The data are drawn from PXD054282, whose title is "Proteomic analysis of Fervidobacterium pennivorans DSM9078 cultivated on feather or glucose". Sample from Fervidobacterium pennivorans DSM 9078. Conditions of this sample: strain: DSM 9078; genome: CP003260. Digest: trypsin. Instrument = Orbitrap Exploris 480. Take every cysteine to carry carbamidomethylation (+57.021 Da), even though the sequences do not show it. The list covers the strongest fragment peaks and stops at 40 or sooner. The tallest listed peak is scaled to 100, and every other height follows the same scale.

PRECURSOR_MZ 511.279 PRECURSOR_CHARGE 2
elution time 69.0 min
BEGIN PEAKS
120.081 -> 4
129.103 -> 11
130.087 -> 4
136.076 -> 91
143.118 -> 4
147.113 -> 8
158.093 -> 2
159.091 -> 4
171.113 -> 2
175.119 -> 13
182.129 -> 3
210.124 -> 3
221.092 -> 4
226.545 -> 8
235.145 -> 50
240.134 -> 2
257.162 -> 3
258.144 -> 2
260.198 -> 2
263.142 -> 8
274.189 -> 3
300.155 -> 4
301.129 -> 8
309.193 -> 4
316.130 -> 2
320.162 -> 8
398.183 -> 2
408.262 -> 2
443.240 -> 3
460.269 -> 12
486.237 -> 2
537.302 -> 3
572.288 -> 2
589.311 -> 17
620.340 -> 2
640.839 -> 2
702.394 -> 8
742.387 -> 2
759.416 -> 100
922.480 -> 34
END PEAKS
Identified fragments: y1 175.12, y2 274.19, y3 460.27, y4 589.31, y5 702.39, y6 759.42, y7 922.48, b2 263.14, b3 320.16, y1-NH3 158.09, y2-NH3 257.16, y3-NH3 443.24, y4-NH3 572.29, y6-NH3 742.39, a2 235.15, internal GI-CO 143.12, internal GI 171.11, internal YG 221.09, internal GIE 300.16, internal EW 316.13, internal GIEW 486.24, immonium Y 136.08, immonium W 159.09
Shortlist: {"VYGIEWVR": 0.99}
Chemical formula: C49H72N12O12
Intensity explained: 84%
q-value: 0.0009
From protein: Beta-galactosidase (Ferpe_0848, H9UBS1)
Organism: Fervidobacterium pennivorans
Precursor neutral mass: 1020.543 Da